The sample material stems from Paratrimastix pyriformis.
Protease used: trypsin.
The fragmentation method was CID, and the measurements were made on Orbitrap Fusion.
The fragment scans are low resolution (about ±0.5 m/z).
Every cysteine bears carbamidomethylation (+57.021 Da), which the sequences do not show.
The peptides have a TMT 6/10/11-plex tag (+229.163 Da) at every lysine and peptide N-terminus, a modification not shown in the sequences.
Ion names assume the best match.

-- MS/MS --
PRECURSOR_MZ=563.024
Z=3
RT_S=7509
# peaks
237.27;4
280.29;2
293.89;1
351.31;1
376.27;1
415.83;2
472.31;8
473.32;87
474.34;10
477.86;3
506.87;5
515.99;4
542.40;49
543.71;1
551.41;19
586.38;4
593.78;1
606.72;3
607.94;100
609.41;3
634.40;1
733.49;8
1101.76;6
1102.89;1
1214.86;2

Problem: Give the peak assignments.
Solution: y1 +K at 376.27 | y2 +P at 473.32 | y2^2+ at 237.27 | y3 +I at 586.38 | y7^2+ at 477.86 | b3 +LYQ at 634.40 | b4 +V at 733.49 | b5^2+ +P at 415.83 | b6^2+ +L at 472.31 | b7^2+ +S at 515.99 | b8 +A at 1101.76 | b8^2+ at 551.41 | b9^2+ +I at 607.94 | b7-18^2+ at 506.87 | b8-18^2+ at 542.40 | y2 isotope at 474.34 | b8 isotope at 1102.89

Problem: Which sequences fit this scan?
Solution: LYQVPLSAIPK 99%

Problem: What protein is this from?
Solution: phosphoenolpyruvate carboxykinase (GTP) (PAPYR_1883, A0ABQ8UUK3), residues 125 to 135.

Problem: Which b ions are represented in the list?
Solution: b3, b4, b5, b6, b7, b8 and b9.

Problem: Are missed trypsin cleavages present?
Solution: None present.

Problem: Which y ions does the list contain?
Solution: y1, y2, y3 and y7.